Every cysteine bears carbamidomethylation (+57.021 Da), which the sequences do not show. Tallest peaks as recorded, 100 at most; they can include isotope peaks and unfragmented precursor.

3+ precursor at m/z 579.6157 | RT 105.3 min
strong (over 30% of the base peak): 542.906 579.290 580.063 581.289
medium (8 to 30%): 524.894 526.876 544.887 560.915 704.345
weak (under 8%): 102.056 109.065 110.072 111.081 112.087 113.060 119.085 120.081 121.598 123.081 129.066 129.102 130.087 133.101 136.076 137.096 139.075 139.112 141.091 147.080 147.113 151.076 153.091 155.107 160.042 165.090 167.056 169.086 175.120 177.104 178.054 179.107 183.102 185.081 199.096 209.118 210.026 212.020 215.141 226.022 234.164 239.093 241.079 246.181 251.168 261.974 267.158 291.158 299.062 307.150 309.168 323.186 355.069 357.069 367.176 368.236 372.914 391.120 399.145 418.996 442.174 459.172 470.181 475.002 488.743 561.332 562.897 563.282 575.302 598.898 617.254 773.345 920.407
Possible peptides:
  TCHAFVGFLEEEAVK [0.90]
Modifications: only the fixed ones; Monoisotopic mass: 1735.8240 Da; Intensity explained: 9%; Protein match: Ubiquinol oxidase (AOX1, O65000); Protein's organism: Chlamydomonas reinhardtii; Stretches of unproven order: T1-H3, V6-G7, E11-A13
Labelled peaks:
- y1, 147.113
- y2, 246.181
- y5, 575.302
- y6, 704.345
- b3, 399.145
- b4, 470.181
- b5, 617.254
- b7, 773.345
- b8, 920.407
- y1-H2O, 129.102
- y1-NH3, 130.087
- immonium E, 102.056
- immonium H, 110.072
- immonium F, 120.081

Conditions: Species of origin: Chlamydomonas reinhardtii. Sample details: material: isolated lipid droplets; treatment: nitrogen starvation; genotype: abhd1-2 knockout. The protease here was trypsin. The mass spectrometer used for acquisition was Q Exactive HF.